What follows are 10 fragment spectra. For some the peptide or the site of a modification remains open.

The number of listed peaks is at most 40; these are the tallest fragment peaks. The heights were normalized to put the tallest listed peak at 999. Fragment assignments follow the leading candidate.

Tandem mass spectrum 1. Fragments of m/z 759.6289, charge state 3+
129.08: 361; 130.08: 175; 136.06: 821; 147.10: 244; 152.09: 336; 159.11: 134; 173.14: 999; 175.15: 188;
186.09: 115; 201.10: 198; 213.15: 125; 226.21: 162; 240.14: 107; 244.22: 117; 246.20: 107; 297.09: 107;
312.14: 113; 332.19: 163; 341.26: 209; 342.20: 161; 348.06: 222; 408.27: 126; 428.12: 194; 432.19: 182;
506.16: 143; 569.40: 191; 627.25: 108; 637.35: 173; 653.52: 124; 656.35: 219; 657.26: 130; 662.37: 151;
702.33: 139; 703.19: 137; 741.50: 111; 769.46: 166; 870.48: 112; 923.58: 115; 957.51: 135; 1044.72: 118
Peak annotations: a2 at 173.14, y1-H2O at 129.08, y1 at 147.10, y6 at 656.35, b2 at 201.10, y5 at 569.40, y4 at 432.19, y7 at 769.46, y9 at 957.51, b17 2+ at 923.58, b3-NH3 at 312.14, y8 at 870.48, y2 at 246.20
Possible identities:
* SIQGS(+79.97)S(+79.97)TSSS(+79.97)ASSTLSHGEVK, outside chance
* SIQGS(+79.97)STS(+79.97)SS(+79.97)ASSTLSHGEVK, outside chance
* SIQGS(+79.97)STS(+79.97)S(+79.97)SASSTLSHGEVK, outside chance
* SIQGSS(+79.97)TS(+79.97)SS(+79.97)ASSTLSHGEVK, outside chance

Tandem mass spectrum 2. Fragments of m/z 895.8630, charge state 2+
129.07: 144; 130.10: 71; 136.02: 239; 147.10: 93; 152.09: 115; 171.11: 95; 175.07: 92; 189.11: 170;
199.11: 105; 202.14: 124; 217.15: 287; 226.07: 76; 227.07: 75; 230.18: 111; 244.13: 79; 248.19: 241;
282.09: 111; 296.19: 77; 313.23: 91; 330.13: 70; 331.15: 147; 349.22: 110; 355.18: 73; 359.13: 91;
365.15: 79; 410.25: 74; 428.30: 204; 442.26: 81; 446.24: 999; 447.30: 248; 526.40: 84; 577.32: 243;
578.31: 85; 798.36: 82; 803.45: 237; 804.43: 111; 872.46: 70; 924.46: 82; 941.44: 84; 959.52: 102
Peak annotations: no assignments
Possible identities: not identified

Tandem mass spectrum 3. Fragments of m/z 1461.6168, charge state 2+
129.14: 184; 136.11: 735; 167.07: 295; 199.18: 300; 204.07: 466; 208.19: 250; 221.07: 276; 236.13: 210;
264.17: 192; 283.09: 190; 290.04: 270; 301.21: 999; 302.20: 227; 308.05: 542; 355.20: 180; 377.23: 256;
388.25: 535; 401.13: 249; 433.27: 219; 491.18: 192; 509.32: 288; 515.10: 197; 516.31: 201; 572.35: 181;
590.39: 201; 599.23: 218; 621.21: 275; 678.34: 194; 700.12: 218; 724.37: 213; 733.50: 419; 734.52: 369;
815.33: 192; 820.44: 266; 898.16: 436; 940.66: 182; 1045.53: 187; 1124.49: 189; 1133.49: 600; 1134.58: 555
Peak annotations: no assignments
Possible identities: no reliable match

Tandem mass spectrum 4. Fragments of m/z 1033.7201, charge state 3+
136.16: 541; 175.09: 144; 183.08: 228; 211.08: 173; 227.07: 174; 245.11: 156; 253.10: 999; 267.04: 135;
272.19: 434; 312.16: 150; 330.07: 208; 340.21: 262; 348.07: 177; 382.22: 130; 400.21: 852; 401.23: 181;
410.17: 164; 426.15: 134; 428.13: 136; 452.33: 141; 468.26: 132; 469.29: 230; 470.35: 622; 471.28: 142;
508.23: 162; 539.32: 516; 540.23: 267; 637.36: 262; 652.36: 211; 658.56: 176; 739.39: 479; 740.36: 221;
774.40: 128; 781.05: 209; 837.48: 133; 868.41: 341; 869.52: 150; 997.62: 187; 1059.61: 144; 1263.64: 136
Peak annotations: b2 at 253.10, b3 at 400.21, y4 at 470.35, y5-H3PO4 at 539.32, b6 at 739.39, y2 at 272.19, b7 at 868.41, y5 at 637.36, a4 at 469.29, b6 isotope at 740.36, y6-H3PO4 at 652.36, y13-H3PO4 2+ at 781.05, y9-H3PO4 at 997.62, b3 isotope at 401.23, b7 isotope at 869.52, y1 at 175.09, y4 isotope at 471.28, y4-H2O at 452.33, y7 at 837.48, b3-H2O at 382.22
Possible identities:
* DHFPIEEAEEEDTS(+79.97)S(+79.97)QEESIS(+79.97)PTPR, outside chance
* DHFPIEEAEEEDT(+79.97)S(+79.97)SQEESIS(+79.97)PTPR, outside chance
* DHFPIEEAEEEDT(+79.97)SS(+79.97)QEESIS(+79.97)PTPR, outside chance
* DHFPIEEAEEEDTS(+79.97)S(+79.97)QEESISPT(+79.97)PR, outside chance

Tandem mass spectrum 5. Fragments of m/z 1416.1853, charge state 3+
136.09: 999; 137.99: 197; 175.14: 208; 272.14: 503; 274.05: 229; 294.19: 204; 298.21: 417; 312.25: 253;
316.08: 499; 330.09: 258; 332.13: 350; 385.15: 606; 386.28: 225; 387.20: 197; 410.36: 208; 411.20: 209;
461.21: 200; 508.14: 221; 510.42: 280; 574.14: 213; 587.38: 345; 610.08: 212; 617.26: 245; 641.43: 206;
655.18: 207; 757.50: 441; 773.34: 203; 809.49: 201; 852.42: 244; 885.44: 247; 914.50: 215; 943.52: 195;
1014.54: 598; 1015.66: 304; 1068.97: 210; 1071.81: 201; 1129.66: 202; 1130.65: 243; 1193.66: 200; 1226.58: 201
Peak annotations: no assignments
Possible identities: unidentified

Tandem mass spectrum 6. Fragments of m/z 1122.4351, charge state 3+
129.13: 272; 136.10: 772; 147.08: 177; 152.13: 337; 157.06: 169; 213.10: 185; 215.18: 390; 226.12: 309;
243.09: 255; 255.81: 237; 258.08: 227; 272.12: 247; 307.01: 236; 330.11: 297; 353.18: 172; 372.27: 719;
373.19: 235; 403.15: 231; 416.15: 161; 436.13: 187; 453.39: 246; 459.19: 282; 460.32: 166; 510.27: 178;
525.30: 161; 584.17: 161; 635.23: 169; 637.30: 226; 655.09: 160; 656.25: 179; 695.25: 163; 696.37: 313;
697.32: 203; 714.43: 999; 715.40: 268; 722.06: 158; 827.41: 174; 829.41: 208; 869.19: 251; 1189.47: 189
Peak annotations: no assignments
Possible identities: none found

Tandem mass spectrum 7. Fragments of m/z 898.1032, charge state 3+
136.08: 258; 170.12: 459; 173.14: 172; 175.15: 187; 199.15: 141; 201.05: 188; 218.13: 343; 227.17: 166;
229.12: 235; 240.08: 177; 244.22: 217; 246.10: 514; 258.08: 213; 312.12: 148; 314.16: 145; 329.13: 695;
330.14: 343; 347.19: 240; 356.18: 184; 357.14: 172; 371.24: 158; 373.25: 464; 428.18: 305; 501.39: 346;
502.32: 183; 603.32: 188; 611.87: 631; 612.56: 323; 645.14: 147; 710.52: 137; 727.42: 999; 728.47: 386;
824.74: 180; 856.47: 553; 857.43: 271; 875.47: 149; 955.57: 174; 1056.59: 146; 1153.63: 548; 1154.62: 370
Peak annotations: no assignments
Possible identities: no reliable match

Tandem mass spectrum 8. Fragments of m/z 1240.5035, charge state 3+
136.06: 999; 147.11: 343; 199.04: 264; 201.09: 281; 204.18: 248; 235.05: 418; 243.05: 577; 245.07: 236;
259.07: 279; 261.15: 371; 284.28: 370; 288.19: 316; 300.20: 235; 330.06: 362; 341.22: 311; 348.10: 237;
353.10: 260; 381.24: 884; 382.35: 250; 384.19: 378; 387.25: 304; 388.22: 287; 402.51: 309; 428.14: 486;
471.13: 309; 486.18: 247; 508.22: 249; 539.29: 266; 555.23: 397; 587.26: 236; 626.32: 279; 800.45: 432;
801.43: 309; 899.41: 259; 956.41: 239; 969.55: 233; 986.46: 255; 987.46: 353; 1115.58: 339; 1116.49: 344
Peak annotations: no assignments
Possible identities: none found

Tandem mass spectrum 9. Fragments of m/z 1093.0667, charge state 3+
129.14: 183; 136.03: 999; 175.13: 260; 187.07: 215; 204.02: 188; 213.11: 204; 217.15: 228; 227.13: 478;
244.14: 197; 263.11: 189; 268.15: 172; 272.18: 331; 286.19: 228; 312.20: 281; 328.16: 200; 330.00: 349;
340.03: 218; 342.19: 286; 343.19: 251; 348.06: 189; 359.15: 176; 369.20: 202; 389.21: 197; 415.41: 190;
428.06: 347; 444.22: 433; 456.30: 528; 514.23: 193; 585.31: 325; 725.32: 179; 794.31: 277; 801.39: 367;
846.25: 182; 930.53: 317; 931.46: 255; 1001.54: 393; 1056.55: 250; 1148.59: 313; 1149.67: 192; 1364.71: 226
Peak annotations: immonium Y at 136.03, y4 at 456.30, y9 at 1001.54, y7 at 801.39, y2 at 272.18, y8 at 930.53, y10 at 1148.59, y1 at 175.13, y3 at 343.19, b17-H2O 2+ at 1056.55, b2 at 217.15, b3-H3PO4 or y5 2+ at 286.19, y12 at 1364.71, y10 isotope at 1149.67, b5-H3PO4 2+ at 263.11
Possible identities:
* TDS(+79.97)THS(+79.97)SNES(+79.97)EYTFSSEFAETEDIAPR, outside chance
* TDSTHS(+79.97)SNES(+79.97)EYTFS(+79.97)SEFAETEDIAPR, outside chance
* TDSTHS(+79.97)S(+79.97)NES(+79.97)EYTFSSEFAETEDIAPR, outside chance
* TDSTHS(+79.97)SNES(+79.97)EYT(+79.97)FSSEFAETEDIAPR, outside chance

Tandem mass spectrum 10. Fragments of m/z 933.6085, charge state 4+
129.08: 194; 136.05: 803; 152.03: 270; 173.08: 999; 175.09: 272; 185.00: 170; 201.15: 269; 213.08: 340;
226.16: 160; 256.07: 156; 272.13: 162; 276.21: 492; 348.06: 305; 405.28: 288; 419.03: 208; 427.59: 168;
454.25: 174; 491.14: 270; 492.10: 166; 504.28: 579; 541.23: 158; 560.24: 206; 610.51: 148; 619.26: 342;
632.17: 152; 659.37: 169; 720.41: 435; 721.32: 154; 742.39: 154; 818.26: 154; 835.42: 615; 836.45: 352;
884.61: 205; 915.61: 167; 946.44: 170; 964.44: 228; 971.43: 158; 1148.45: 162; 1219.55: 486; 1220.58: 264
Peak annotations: no assignments
Possible identities: none found

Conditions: The biological source of the sample is Mus musculus. Mass spectrometer: Orbitrap Fusion Lumos. The fragment scans are low resolution (about ±0.5 m/z).